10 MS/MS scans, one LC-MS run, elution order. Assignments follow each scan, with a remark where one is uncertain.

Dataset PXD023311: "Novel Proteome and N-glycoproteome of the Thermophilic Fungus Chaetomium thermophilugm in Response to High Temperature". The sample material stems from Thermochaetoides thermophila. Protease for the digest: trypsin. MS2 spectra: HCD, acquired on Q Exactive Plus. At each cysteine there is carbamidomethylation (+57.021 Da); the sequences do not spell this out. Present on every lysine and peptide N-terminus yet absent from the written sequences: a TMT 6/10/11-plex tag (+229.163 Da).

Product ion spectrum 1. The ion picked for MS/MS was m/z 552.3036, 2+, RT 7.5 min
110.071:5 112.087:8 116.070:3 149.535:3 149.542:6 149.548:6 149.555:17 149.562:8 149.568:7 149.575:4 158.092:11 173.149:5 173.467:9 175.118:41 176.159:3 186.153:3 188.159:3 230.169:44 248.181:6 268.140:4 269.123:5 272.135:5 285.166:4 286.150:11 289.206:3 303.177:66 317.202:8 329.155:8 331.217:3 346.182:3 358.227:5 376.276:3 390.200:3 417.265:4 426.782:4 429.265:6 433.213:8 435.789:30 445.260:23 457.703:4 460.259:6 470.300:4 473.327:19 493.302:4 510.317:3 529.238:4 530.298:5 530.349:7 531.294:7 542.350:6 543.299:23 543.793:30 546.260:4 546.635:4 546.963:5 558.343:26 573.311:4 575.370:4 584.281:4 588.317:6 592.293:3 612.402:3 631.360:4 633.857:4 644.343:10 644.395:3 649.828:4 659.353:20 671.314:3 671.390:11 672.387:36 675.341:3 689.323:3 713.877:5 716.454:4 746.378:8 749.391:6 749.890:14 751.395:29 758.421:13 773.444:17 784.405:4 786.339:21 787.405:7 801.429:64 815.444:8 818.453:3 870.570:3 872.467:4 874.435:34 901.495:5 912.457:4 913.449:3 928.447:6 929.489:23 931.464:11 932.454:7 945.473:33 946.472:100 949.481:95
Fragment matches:
175.12 y(1)
346.18 y(4)
573.31 y(7)
644.34 y(8)
331.22 b(1)
460.26 b(2)
531.29 b(3)
588.32 b(4)
659.35 b(5)
758.42 b(6)
815.44 b(7)
872.47 b(8)
929.49 b(9)
158.09 y(1)-NH3
272.14 y(3)-NH3
329.16 y(4)-NH3
631.36 a(5)
901.50 a(9)
543.30 parent-H2O^2
543.79 parent-NH3^2
112.09 imm R-NH3
230.17 tag ion
Potential peptides:
1) TEAGAVGGGR: high
PTMs: only the fixed ones
Monoisotopic mass: 1102.5934 Da
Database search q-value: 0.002
Protein: Arrestin-like N-terminal domain-containing protein (CTHT_0063780, G0SEH6)

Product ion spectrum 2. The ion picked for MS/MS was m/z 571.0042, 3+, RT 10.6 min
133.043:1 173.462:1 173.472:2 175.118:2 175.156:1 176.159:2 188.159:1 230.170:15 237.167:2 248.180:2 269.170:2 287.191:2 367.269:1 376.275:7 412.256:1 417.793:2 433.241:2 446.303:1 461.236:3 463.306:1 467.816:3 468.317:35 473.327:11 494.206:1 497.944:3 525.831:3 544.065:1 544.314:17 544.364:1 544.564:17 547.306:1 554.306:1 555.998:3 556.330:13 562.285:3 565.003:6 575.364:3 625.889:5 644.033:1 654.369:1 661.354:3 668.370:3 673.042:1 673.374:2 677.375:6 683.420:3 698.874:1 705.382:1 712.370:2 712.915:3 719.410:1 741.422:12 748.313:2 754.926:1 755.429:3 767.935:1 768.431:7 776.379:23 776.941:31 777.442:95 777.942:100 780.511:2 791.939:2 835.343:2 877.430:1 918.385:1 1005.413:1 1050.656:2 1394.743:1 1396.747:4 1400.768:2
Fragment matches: -
Potential peptides: no peptide assigned

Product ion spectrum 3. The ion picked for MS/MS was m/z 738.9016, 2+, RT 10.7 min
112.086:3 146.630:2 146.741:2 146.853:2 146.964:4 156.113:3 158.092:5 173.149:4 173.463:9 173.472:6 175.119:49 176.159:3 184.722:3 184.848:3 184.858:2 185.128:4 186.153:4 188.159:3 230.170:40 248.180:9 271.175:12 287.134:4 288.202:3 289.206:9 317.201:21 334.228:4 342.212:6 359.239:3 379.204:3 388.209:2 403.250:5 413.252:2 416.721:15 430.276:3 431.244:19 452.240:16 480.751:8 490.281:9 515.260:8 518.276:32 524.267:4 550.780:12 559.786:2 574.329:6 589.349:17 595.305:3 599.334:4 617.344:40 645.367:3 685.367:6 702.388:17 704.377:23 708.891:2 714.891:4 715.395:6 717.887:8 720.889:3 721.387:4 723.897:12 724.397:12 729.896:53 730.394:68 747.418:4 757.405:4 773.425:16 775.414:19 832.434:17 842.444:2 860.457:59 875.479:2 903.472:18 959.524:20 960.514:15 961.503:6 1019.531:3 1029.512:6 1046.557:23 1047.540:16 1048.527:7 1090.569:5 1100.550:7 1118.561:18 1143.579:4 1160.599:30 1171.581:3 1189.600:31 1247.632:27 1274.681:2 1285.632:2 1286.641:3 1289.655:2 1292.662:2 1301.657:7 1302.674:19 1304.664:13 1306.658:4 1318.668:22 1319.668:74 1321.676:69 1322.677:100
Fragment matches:
175.12 y(1)
288.20 y(2)
359.24 y(3)
430.28 y(4)
1118.56 b(9)
1189.60 b(10)
1302.67 b(11)
158.09 y(1)-NH3
271.18 y(2)-NH3
342.21 y(3)-NH3
413.25 y(4)-NH3
1029.51 b(8)-H2O
1100.55 b(9)-H2O
1171.58 b(10)-H2O
1090.57 a(9)
729.90 parent-H2O^2
730.39 parent-NH3^2
112.09 imm R-NH3
230.17 tag ion
Potential peptides:
1) INGPFSDSAAIR: moderate

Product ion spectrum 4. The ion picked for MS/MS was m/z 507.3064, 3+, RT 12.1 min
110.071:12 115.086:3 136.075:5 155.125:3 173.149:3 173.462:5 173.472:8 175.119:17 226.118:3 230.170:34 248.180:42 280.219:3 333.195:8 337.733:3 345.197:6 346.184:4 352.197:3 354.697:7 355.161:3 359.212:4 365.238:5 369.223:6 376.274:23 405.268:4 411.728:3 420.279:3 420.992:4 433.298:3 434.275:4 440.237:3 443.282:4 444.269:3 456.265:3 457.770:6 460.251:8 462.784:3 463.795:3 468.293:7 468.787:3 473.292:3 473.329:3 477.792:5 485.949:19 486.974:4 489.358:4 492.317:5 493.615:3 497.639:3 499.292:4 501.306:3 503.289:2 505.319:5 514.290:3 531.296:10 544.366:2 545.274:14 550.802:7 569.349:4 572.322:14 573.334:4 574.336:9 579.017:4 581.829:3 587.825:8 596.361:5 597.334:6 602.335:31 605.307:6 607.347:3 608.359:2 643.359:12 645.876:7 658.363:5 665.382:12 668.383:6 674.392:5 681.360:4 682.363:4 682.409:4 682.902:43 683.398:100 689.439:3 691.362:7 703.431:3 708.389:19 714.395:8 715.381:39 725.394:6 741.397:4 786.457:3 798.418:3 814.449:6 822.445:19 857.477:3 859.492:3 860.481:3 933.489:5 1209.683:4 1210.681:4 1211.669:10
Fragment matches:
376.27 y(1)
596.36 y(3)
683.40 y(4)
933.49 y(6)
337.73 b(2)^2
462.78 b(4)^2
665.38 y(4)-H2O
333.20 y(4)-H2O^2
501.31 parent-H2O^3
136.08 imm Y
230.17 tag ion
Potential peptides:
1) KSYSGYK: moderate

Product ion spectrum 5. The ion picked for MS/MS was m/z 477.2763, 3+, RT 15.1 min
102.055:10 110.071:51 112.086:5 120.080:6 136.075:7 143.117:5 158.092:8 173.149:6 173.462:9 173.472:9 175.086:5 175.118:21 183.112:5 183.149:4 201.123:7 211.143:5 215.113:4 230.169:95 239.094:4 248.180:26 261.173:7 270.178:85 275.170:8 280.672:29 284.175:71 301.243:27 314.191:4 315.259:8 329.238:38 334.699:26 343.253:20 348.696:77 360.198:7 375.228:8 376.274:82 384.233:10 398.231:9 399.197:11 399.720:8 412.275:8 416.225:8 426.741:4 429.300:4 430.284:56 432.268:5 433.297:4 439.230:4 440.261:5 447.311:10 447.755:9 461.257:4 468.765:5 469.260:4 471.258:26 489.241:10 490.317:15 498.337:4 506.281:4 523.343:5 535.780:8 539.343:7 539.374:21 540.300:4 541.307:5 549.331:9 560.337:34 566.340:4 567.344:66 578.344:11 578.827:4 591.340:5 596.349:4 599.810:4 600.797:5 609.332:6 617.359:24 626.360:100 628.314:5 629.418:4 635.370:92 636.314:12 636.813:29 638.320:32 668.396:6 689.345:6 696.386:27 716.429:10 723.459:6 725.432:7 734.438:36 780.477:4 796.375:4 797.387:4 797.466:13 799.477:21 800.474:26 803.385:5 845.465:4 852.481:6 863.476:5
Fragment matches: -
Potential peptides: not identified

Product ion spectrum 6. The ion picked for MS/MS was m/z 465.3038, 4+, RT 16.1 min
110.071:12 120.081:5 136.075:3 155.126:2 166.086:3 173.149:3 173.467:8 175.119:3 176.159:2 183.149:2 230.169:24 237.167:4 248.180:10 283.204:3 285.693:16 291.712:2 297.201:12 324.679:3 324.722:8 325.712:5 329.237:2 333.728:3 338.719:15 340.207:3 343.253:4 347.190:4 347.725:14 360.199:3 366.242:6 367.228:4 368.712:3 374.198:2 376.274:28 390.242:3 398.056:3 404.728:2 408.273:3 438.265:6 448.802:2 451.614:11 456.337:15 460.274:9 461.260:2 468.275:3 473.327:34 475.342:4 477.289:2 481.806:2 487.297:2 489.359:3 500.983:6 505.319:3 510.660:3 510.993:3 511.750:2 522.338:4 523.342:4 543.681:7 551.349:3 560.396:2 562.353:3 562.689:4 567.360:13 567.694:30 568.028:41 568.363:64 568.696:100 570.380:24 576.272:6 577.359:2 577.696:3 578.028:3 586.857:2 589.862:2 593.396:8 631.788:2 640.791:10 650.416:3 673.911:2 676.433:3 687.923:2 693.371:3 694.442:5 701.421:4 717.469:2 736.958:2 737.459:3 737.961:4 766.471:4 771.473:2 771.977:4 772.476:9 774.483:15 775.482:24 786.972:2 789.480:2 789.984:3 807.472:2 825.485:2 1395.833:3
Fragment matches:
376.27 y(1)
448.80 y(3)^2
522.34 y(4)^2
586.86 y(5)^2
510.66 y(6)^3
329.24 b(1)
408.27 b(3)^2
481.81 b(4)^2
120.08 imm F
136.08 imm Y
230.17 tag ion
510.99 y(6)^3+i
Potential peptides:
1) VKEFYKK: moderate

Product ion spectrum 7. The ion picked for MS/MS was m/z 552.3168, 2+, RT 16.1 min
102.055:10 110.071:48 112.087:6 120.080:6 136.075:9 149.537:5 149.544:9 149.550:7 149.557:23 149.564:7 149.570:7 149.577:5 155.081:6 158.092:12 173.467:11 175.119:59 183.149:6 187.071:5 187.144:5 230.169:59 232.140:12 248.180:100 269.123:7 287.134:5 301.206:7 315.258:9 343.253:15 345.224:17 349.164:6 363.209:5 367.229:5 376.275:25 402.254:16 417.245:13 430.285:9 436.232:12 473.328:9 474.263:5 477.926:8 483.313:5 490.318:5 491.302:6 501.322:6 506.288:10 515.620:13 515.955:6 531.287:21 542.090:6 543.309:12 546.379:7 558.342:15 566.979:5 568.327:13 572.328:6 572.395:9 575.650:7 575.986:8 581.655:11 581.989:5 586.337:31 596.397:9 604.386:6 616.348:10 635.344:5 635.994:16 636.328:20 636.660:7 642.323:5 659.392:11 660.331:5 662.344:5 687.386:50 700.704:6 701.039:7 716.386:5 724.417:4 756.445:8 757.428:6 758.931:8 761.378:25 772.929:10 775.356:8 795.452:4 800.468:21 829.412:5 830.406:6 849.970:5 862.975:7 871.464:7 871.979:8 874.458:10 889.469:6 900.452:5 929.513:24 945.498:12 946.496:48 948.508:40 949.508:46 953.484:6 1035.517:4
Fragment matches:
175.12 y(1)
417.25 y(3)
761.38 y(7)
343.25 b(1)
430.29 b(2)
501.32 b(3)
558.34 b(4)
687.39 b(5)
800.47 b(6)
929.51 b(7)
158.09 y(1)-NH3
287.13 y(2)-NH3
483.31 b(3)-H2O
315.26 a(1)
473.33 a(3)
659.39 a(5)
543.31 parent-H2O^2
102.06 imm E
112.09 imm R-NH3
230.17 tag ion
Potential peptides:
1) LSAGELER: high
PTMs: only the fixed ones
Monoisotopic mass: 1102.6185 Da
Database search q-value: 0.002
Protein: Hydrolase-like protein (CTHT_0003150, G0RZJ2)

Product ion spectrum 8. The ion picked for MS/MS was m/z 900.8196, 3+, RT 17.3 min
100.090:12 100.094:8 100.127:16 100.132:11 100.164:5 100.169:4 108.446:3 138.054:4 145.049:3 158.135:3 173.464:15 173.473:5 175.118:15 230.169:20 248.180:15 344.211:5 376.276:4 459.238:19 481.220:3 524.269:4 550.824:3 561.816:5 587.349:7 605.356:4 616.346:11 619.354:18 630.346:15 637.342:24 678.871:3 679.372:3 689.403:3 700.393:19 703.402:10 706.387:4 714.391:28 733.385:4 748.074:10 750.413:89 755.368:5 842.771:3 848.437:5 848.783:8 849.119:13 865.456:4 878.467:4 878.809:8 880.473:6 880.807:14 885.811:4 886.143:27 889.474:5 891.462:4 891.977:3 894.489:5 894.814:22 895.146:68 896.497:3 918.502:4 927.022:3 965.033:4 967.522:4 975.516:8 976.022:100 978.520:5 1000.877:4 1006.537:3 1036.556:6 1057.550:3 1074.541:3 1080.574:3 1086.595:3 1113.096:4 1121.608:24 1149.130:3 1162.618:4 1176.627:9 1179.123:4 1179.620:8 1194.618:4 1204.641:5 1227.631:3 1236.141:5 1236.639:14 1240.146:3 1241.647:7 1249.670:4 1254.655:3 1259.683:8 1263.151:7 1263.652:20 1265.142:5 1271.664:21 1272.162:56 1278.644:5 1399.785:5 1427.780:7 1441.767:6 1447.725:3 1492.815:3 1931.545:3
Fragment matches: -
Potential peptides: no reliable match

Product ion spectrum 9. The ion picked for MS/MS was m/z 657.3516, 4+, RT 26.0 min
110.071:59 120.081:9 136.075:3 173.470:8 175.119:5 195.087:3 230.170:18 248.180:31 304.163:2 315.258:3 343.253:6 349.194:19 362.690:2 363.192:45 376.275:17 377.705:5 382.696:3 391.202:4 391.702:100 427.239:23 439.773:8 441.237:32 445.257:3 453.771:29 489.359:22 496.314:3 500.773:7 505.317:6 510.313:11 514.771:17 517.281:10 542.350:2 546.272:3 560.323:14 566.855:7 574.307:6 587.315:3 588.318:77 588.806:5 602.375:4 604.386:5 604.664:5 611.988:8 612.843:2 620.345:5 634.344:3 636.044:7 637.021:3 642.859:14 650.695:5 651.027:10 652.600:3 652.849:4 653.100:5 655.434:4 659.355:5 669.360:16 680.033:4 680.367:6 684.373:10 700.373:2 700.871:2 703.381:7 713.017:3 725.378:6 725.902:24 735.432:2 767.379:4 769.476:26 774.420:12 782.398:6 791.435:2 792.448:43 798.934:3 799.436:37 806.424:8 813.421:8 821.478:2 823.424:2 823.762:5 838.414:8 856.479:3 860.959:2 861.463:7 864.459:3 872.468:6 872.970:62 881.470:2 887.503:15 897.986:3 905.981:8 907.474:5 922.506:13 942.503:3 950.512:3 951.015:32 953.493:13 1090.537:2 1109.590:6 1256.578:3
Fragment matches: -
Potential peptides: no peptide assigned

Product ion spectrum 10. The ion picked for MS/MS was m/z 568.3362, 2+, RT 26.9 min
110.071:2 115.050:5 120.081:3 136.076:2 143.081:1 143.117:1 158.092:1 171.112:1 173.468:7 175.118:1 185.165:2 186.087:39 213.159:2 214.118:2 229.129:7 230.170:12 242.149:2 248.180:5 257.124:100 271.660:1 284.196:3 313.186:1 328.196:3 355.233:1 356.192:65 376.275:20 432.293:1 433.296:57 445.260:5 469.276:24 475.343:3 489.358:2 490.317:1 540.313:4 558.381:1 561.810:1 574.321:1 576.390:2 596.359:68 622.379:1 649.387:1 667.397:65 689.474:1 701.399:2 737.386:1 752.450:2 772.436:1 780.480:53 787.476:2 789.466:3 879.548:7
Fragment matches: -
Potential peptides: none found